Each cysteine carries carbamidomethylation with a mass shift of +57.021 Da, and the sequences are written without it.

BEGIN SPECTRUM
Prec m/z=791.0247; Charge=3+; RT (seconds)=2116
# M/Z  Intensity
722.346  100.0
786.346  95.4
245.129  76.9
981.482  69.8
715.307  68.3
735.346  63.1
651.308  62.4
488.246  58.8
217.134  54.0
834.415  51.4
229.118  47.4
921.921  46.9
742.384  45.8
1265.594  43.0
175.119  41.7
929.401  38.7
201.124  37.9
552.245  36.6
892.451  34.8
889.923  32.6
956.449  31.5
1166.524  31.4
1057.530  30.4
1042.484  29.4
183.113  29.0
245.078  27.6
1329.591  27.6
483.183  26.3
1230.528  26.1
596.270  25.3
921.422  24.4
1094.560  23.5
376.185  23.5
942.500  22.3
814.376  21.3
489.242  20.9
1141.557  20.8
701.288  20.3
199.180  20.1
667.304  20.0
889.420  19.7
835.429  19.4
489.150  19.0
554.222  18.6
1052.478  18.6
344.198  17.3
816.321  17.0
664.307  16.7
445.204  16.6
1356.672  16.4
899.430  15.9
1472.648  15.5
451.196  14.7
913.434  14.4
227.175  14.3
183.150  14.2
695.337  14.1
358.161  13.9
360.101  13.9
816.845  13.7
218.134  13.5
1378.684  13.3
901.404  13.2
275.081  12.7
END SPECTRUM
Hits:
- LDFASEEHIVNCGLAYTM(ox)ER: 99%
Formula: C101H155N27O35S2
Backbone bonds with an ion: 12 of 19
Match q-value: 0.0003
Fragment ions:
  175.119 y_1
  451.196 y_3
  552.245 y_4
  715.307 y_5
  358.161 y_5^2
  786.346 y_6
  899.430 y_7
  956.449 y_8
  1230.528 y_10
  1329.591 y_11
  229.118 b_2
  376.185 b_3
  929.401 b_8
  1042.484 b_9
  1141.557 b_10
  1472.648 b_13
  488.246 y_4-64
  651.308 y_5-64
  722.346 y_6-64
  835.429 y_7-64
  892.451 y_8-64
  1052.478 y_9-64
  1166.524 y_10-64
  1265.594 y_11-64
  1378.684 y_12-64
  201.124 a_2
  901.404 a_8
  483.183 internal-SEEH
Probably mixed in: DEDELFVAETGMAR, 2+, precursor 791.86. Ions: b_2 245.078, b_3 360.101, b_4 489.150, y_6 664.307, y_7 735.346, y_8 834.415, y_9 981.482, y_10 1094.560

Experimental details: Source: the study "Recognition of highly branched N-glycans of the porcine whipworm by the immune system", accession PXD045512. Derived from Trichuris suis. Enzyme used for proteolysis: trypsin. Acquired on Q Exactive.